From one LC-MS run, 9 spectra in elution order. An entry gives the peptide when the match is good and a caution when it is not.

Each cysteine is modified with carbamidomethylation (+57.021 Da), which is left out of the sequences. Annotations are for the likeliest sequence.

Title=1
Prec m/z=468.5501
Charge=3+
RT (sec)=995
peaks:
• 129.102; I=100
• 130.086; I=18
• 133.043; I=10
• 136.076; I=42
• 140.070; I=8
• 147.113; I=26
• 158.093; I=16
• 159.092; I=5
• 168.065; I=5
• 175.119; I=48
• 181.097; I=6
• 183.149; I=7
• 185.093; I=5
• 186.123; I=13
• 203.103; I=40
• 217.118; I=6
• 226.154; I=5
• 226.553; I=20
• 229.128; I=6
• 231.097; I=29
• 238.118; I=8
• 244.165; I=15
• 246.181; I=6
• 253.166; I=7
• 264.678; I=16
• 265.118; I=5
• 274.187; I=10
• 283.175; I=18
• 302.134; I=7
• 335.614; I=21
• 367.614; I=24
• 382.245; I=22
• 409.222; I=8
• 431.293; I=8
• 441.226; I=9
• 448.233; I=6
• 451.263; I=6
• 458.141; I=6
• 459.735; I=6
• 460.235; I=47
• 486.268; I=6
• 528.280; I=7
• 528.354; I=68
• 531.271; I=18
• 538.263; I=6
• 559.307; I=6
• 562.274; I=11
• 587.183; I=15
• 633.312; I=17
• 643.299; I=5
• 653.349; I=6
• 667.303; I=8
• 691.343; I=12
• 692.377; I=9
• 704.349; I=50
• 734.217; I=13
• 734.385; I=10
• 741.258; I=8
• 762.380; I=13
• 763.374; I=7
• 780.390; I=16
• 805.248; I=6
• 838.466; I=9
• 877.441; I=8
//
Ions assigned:
| m/z | ion |
|---|---|
| 147.113 | y1+ |
| 246.181 | y2+ |
| 431.293 | y4+ |
| 528.354 | y5+ |
| 264.678 | y5++ |
| 458.141 | b3+ |
| 587.183 | b4+ |
| 734.217 | b5+ |
| 805.248 | b6+ |
| 129.102 | y1-H2O+ |
| 130.086 | y1-NH3+ |
| 741.258 | b6-CH4SO+ |
| 283.175 | int PGK |
| 382.245 | int PGKV |
| 136.076 | imm(Y) |
Possible sequences:
1) MYM[Dioxidation]EM[Oxidation]AAPGKVK, probability 55%
2) M[Dioxidation]YMEM[Oxidation]AAPGKVK, probability 35%
Measured neutral mass: 1402.628 Da

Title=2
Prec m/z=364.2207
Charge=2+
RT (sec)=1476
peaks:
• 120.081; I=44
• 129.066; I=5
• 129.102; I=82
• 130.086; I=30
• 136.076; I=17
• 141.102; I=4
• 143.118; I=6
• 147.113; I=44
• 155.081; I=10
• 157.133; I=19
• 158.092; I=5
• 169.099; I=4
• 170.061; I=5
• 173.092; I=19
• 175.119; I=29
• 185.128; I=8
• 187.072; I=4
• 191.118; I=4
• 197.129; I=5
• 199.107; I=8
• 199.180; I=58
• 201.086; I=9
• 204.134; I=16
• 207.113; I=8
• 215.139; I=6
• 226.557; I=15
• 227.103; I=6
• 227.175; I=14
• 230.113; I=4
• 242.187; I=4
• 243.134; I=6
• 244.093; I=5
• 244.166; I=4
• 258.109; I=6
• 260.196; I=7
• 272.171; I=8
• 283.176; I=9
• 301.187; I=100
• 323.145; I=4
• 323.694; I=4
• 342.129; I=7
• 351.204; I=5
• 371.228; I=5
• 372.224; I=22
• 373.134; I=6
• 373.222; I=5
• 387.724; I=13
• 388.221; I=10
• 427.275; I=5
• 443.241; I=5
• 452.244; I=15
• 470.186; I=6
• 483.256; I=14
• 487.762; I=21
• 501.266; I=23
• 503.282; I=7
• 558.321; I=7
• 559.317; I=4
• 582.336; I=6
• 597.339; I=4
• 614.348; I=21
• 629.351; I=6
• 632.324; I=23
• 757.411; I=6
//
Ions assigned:
| m/z | ion |
|---|---|
| 147.113 | y1+ |
| 204.134 | y2+ |
| 301.187 | y3+ |
| 372.224 | y4+ |
| 501.266 | y5+ |
| 614.348 | y6+ |
| 227.175 | b2+ |
| 129.102 | y1-H2O+ |
| 130.086 | y1-NH3+ |
| 283.176 | y3-H2O+ |
| 483.256 | y5-H2O+ |
| 199.180 | a2+ |
Possible sequences:
1) LLEAPGK, probability 99%
Modified residues: none
Explained intensity: 49%
Taxon: Fervidobacterium pennivorans
Measured neutral mass: 726.427 Da
Peptide ends: one end was not made by the enzyme

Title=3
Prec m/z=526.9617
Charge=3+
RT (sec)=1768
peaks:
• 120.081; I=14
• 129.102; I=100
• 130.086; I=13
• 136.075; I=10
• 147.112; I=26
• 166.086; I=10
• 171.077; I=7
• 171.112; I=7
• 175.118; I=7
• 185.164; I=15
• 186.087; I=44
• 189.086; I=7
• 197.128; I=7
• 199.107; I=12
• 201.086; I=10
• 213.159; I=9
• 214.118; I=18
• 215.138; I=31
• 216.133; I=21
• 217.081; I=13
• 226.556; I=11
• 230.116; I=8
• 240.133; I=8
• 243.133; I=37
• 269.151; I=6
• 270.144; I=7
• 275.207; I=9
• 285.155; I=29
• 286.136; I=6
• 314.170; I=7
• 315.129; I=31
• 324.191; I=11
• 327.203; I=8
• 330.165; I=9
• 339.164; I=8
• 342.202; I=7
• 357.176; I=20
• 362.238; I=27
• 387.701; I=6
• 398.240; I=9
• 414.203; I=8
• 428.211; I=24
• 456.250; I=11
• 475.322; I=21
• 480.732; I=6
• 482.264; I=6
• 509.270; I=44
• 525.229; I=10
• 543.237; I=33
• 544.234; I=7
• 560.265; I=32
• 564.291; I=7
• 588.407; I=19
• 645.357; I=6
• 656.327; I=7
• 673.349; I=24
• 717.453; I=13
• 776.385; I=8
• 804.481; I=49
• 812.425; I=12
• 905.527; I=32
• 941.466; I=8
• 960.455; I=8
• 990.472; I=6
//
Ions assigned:
| m/z | ion |
|---|---|
| 147.112 | y1+ |
| 275.207 | y2+ |
| 362.238 | y3+ |
| 475.322 | y4+ |
| 588.407 | y5+ |
| 717.453 | y6+ |
| 804.481 | y7+ |
| 905.527 | y8+ |
| 216.133 | b2+ |
| 560.265 | b5+ |
| 673.349 | b6+ |
| 387.701 | b7++ |
| 990.472 | b9+ |
| 129.102 | y1-H2O+ |
| 130.086 | y1-NH3+ |
| 199.107 | b2-NH3+ |
| 428.211 | b4-H2O+ |
| 543.237 | b5-NH3+ |
| 656.327 | b6-NH3+ |
| 645.357 | a6+ |
| 330.165 | int SEL |
Possible sequences:
1) KSETNITSELISKK via the M+1 peak, probability 99%
Modified residues: none
Explained intensity: 47%
Taxon: Fervidobacterium pennivorans
Measured neutral mass: 1577.863 Da (M+1 peak)

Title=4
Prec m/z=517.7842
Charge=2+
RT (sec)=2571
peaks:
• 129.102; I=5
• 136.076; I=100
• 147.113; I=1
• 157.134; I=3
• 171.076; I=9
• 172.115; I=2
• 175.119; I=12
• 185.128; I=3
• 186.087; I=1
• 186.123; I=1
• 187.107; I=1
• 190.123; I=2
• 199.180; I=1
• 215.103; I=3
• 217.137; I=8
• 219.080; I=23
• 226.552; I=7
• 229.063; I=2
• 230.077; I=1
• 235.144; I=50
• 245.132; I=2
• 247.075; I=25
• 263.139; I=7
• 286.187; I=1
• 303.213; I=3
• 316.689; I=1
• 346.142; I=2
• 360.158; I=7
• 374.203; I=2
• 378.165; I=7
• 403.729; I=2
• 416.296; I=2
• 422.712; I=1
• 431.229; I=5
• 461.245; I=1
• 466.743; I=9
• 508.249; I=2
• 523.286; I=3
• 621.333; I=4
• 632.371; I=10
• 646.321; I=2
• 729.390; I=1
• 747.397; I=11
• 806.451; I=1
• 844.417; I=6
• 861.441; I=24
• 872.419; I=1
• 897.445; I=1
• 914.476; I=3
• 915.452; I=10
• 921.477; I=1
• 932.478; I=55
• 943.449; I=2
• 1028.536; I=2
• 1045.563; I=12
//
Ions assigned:
| m/z | ion |
|---|---|
| 175.119 | y1+ |
| 508.249 | y4+ |
| 621.333 | y5+ |
| 806.451 | y7+ |
| 403.729 | y7++ |
| 921.477 | y8+ |
| 461.245 | y8++ |
Possible sequences:
1) LDGKLEGFR, probability 75%
2) none of these, probability 25%
Measured neutral mass: 1033.554 Da

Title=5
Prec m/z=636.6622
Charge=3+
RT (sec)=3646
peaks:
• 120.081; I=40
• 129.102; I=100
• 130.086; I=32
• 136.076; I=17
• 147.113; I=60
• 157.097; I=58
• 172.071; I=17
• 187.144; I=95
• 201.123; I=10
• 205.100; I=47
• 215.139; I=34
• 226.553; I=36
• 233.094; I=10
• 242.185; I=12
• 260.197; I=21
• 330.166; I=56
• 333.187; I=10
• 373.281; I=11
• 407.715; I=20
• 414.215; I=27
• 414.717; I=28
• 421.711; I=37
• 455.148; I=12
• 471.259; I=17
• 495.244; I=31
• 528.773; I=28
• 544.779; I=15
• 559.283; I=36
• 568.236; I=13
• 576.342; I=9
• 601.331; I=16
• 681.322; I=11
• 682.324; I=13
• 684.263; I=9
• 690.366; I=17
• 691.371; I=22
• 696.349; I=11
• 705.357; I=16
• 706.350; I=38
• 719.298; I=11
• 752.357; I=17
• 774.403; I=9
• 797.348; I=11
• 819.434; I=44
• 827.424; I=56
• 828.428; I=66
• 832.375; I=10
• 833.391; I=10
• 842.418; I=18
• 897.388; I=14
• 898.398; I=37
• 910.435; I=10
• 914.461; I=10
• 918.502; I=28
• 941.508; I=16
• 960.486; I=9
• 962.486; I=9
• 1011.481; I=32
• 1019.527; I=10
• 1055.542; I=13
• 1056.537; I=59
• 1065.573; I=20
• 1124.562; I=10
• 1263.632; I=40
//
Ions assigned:
| m/z | ion |
|---|---|
| 333.187 | y3+ |
| 559.283 | y5+ |
| 706.350 | y6+ |
| 819.434 | y7+ |
| 918.502 | y8+ |
| 1065.573 | y9+ |
| 242.185 | b2+ |
| 705.357 | b6+ |
| 842.418 | b7+ |
| 421.711 | b7++ |
| 495.244 | b8++ |
| 544.779 | b9++ |
| 120.081 | imm(F) |
| 136.076 | imm(Y) |
Possible sequences:
1) KLNEGYHFVIFPEGTR via the M+1 peak, probability 45%
2) KLNEGYHFVLFPEGTR via the M+1 peak, probability 45%
Measured neutral mass: 1906.965 Da (M+1 peak)

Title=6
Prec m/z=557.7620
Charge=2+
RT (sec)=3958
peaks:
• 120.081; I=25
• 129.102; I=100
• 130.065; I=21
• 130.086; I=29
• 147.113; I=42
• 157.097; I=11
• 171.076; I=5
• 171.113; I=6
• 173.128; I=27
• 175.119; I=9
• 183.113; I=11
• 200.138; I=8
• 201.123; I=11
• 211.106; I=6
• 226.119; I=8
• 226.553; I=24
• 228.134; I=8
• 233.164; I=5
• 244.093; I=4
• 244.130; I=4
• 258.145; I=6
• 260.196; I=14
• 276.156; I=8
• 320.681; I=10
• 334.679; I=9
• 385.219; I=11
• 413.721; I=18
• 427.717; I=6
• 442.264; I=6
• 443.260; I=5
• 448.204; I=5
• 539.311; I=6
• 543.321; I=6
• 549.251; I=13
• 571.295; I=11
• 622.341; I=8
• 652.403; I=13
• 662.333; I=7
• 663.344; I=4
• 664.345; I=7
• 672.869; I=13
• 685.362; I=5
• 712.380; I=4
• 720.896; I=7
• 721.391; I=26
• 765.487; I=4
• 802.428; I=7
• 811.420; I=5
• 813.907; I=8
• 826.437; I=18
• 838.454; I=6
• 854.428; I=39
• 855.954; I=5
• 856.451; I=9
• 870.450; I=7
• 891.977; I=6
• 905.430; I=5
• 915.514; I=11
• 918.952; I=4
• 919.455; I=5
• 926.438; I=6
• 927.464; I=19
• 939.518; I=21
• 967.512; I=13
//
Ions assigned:
| m/z | ion |
|---|---|
| 175.119 | y1+ |
| 664.345 | y5+ |
| 811.420 | y6+ |
| 926.438 | y7+ |
| 385.219 | y3-NH3+ |
| 171.076 | b2-H2O+ |
| 549.251 | p-NH3++ |
| 120.081 | imm(F) |
Possible sequences:
1) STDFFDNIR, probability 80%
2) DRFFTGDEK, probability 15%
Measured neutral mass: 1113.509 Da

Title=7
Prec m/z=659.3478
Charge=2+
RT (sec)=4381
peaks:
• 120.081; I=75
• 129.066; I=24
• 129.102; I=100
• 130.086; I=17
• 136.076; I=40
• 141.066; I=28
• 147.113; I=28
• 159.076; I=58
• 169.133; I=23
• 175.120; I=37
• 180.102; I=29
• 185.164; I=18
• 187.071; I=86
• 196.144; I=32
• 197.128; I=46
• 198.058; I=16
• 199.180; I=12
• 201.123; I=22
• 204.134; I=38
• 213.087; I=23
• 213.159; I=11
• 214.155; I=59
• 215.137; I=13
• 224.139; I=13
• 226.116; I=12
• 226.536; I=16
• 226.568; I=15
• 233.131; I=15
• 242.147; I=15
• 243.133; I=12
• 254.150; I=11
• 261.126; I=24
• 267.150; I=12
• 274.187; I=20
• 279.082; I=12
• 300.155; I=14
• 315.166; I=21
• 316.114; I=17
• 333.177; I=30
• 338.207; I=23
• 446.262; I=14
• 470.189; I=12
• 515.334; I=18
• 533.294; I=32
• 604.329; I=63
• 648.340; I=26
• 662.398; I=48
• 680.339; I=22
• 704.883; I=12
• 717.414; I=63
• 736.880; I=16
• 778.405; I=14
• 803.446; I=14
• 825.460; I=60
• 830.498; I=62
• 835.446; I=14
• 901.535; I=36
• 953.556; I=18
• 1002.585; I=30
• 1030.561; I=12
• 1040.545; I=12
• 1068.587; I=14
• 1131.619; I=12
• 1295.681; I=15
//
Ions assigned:
| m/z | ion |
|---|---|
| 147.113 | y1+ |
| 204.134 | y2+ |
| 333.177 | y3+ |
| 446.262 | y4+ |
| 533.294 | y5+ |
| 604.329 | y6+ |
| 717.414 | y7+ |
| 830.498 | y8+ |
| 901.535 | y9+ |
| 1002.585 | y10+ |
| 1131.619 | y11+ |
| 187.071 | b2+ |
| 316.114 | b3+ |
| 129.102 | y1-H2O+ |
| 130.086 | y1-NH3+ |
| 315.166 | y3-H2O+ |
| 470.189 | b5-H2O+ |
| 159.076 | a2+ |
| 300.155 | int IEG |
Possible sequences:
1) GEETALLASIEGK, probability 99%
Modified residues: none
Explained intensity: 42%
Taxon: Fervidobacterium pennivorans
Measured neutral mass: 1316.681 Da
Peptide ends: one end was not made by the enzyme

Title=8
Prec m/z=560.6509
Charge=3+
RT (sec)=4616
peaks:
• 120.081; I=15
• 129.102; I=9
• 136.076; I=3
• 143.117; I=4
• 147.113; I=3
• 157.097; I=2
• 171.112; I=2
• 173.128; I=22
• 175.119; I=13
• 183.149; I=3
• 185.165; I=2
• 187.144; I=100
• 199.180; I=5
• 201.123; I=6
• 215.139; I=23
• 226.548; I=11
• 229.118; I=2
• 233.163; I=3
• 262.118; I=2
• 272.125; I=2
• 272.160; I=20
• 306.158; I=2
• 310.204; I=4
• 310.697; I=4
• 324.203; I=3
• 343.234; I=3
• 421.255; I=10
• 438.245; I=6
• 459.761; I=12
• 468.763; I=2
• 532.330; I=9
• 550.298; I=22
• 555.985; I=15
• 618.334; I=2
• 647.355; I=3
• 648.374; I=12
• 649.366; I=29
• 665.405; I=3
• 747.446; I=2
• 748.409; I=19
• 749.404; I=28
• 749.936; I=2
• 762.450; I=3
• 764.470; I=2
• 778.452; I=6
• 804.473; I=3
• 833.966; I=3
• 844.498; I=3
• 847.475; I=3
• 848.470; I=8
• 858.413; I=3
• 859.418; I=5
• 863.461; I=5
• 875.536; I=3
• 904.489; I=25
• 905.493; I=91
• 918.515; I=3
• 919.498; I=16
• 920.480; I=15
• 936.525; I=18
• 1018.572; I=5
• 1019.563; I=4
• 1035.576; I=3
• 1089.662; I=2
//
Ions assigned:
| m/z | ion |
|---|---|
| 147.113 | y1+ |
| 649.366 | y5+ |
| 762.450 | y6+ |
| 875.536 | y7+ |
| 1089.662 | y9+ |
| 201.123 | b2+ |
| 129.102 | y1-H2O+ |
| 173.128 | a2+ |
| 120.081 | imm(F) |
Possible sequences:
1) SIFNETLLLNM[Oxidation]IKK, probability 75%
2) none of these, probability 25%
Measured neutral mass: 1678.931 Da

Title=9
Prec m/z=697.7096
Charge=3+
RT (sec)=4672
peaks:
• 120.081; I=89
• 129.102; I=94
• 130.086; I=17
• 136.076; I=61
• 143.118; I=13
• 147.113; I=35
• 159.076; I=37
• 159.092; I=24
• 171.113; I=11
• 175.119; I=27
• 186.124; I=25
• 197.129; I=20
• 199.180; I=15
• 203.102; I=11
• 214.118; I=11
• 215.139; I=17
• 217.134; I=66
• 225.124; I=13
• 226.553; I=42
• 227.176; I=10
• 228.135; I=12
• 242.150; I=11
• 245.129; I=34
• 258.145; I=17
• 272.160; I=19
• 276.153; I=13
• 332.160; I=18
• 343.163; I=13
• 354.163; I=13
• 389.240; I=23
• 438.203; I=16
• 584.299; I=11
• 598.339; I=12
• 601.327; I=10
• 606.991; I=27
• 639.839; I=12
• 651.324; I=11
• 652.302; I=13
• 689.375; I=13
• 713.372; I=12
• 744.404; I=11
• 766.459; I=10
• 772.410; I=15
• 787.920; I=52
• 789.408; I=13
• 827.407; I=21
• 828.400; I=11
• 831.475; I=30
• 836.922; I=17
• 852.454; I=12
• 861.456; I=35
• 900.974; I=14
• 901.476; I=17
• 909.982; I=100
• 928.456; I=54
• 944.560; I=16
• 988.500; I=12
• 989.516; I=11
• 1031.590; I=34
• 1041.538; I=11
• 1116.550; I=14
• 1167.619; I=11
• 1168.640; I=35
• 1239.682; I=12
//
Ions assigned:
| m/z | ion |
|---|---|
| 147.113 | y1+ |
| 276.153 | y2+ |
| 389.240 | y3+ |
| 831.475 | y7+ |
| 944.560 | y8+ |
| 1031.590 | y9+ |
| 1168.640 | y10+ |
| 1239.682 | y11+ |
| 744.404 | y13++ |
| 787.920 | y14++ |
| 861.456 | y15++ |
| 909.982 | y16++ |
| 606.991 | y16+++ |
| 159.076 | b2+ |
| 272.160 | b3+ |
| 129.102 | y1-H2O+ |
| 130.086 | y1-NH3+ |
| 258.145 | y2-H2O+ |
| 852.454 | y15-H2O++ |
| 900.974 | y16-H2O++ |
| 901.476 | y16-NH3++ |
| 143.118 | int GI-CO |
| 171.113 | int GI |
| 217.134 | int PF-CO |
| 242.150 | int LGA |
| 245.129 | int PF |
| 332.160 | int PFS |
| 120.081 | imm(F) |
| 159.092 | imm(W) |
Possible sequences:
1) TGIPFSFTAHSLGAWKLEK via the M+1 peak, probability 99%
Modified residues: none
Explained intensity: 60%
Taxon: Fervidobacterium pennivorans
Measured neutral mass: 2090.107 Da (M+1 peak)

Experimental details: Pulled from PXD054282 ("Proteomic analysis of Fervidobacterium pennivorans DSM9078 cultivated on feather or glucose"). The sample was sourced from Fervidobacterium pennivorans DSM 9078. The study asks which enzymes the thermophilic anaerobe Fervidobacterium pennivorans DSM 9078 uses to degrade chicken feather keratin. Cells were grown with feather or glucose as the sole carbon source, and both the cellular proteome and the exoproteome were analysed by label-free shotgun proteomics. Sample details: strain: DSM 9078; genome: CP003260. Enzymatic digestion was performed using trypsin. MS used: Orbitrap Exploris 480.